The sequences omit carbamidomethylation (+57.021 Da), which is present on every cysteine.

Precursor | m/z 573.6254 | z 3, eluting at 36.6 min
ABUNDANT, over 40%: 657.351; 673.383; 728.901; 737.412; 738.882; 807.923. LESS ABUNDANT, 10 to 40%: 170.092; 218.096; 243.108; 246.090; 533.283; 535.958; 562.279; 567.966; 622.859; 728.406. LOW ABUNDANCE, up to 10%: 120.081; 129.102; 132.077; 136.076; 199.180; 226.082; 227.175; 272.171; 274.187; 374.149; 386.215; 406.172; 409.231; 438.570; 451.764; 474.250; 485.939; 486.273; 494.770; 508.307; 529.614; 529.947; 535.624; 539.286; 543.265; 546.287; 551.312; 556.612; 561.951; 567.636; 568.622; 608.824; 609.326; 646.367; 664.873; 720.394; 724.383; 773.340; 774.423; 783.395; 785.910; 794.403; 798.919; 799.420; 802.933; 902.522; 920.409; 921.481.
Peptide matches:
* NQYPDIWARESLAR (90%)
Chemical formula: C76H115N23O23
Peak identities: 494.770 [y8++], 551.312 [y9++], 608.824 [y10++], 657.351 [y11++], 438.570 [y11+++], 738.882 [y12++], 243.108 [b2], 406.172 [b3], 794.403 [y13-NH3++], 226.082 [b2-NH3], 543.265 [internal WARE], 136.076 [imm. Y], 609.326 [y10++ 13C]
Likely interfering peptide: NMQTTQIKQLFNPR (3+), giving 246.090 [b2], 272.171 [y2], 374.149 [b3], 386.215 [y3], 533.283 [y4], 646.367 [y5], 774.423 [y6], 902.522 [y7]

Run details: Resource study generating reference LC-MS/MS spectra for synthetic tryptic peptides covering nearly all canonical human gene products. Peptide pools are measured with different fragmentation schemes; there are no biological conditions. Sample conditions: run type: standard. Fragmentation technique: HCD. Sample: chemically synthesised peptides.